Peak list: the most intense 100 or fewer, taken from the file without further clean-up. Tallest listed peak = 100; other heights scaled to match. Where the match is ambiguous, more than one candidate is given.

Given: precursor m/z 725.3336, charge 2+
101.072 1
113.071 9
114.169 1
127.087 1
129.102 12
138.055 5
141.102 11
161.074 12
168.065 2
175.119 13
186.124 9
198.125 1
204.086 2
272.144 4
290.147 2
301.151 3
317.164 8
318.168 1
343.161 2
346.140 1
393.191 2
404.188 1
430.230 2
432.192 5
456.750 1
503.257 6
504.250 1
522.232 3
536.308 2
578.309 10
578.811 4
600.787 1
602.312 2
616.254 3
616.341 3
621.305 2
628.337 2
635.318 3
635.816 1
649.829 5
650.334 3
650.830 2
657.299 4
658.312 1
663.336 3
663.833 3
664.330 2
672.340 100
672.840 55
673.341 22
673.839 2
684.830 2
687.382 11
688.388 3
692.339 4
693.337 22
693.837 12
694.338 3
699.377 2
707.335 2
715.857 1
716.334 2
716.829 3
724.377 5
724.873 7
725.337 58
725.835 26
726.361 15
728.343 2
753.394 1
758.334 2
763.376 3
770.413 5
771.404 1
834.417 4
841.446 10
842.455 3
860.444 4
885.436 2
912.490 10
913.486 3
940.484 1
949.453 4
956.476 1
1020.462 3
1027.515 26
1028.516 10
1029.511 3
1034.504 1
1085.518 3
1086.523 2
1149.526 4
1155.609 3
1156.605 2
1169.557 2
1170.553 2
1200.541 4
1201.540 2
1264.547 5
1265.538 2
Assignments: 175.119 = y1 +R, 393.191 = y3 +AM[Oxidation], 522.232 = y4 +E, 621.305 = y5 +V, 692.339 = y6 +A, 763.376 = y7 +A, 834.417 = y8 +A, 949.453 = y9 +D, 1020.462 = y10 +A, 1149.526 = y11 +E, 1264.547 = y12 +D, 186.124 = b1 +[Carbamidomethyl]-K, 301.151 = b2 +D, 616.254 = b5 +EAD, 758.334 = b7 +AA, 628.337 = y6-64, 699.377 = y7-64, 770.413 = y8-64, 956.476 = y10-64, 1085.518 = y11-64, 693.337 = parent-64^2, 716.334 = parent-18^2, 716.829 = parent-17^2, 725.337 = parent^2, 693.837 = parent-64^2 iso1, 694.338 = parent-64^2 iso2, 725.835 = parent^2 iso1, 1086.523 = y11-64 iso1
ID: [Carbamidomethyl]-KDEADAAAVEAM[Oxidation]R (medium); alternatively K[Carbamidomethyl]DEADAAAVEAM[Oxidation]R (very low)

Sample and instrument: The proteins were cleaved with trypsin. The measurements used Q Exactive as the mass spectrometer and HCD for fragmentation.